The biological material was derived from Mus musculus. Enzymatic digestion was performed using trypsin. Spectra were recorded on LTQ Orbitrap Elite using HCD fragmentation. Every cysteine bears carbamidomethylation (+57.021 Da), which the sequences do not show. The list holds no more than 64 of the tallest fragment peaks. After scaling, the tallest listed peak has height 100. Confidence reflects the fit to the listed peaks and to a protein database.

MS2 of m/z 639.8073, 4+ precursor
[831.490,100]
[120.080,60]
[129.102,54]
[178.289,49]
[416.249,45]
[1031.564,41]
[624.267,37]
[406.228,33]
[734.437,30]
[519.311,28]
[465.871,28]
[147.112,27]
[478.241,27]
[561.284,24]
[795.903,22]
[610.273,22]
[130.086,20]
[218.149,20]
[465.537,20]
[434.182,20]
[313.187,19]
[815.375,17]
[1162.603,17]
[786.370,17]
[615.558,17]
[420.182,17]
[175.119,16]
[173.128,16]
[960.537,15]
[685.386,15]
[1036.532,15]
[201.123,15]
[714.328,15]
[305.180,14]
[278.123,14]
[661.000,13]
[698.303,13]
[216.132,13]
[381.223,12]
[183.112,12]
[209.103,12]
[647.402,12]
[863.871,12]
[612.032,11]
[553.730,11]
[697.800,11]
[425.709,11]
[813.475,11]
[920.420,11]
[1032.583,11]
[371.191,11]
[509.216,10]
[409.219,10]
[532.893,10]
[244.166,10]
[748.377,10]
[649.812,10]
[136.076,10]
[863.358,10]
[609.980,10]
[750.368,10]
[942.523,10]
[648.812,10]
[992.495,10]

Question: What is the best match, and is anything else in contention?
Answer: LSAHS[Phospho]PGHVSGHFMAEPSKITSAK
P(correct): 95%

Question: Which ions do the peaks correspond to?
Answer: 120.080 -> imm F; 129.102 -> y1-H2O; 130.086 -> y1-NH3; 147.112 -> y1; 173.128 -> a2; 183.112 -> b2-H2O; 201.123 -> b2; 209.103 -> internal AH; 216.132 -> internal SK; 218.149 -> y2; 244.166 -> a3; 305.180 -> y3; 313.187 -> internal PSK; 381.223 -> a4; 406.228 -> y4; 409.219 -> b4; 416.249 -> y8^2; 434.182 -> b8^2; 465.537 -> b13^3; 465.871 -> b13^3 isotope; 478.241 -> b5-H3PO4; 509.216 -> b14^3; 519.311 -> y5; 532.893 -> b15^3; 624.267 -> b12^2; 647.402 -> y6; 648.812 -> b13-H3PO4^2; 661.000 -> y19^3; 697.800 -> b13^2; 698.303 -> b13^2 isotope; 714.328 -> b14-H3PO4^2; 734.437 -> y7; 795.903 -> y15^2; 813.475 -> y8-H2O; 831.490 -> y8; 863.358 -> b16^2; 942.523 -> y9-H2O; 960.537 -> y9; 1031.564 -> y10; 1162.603 -> y11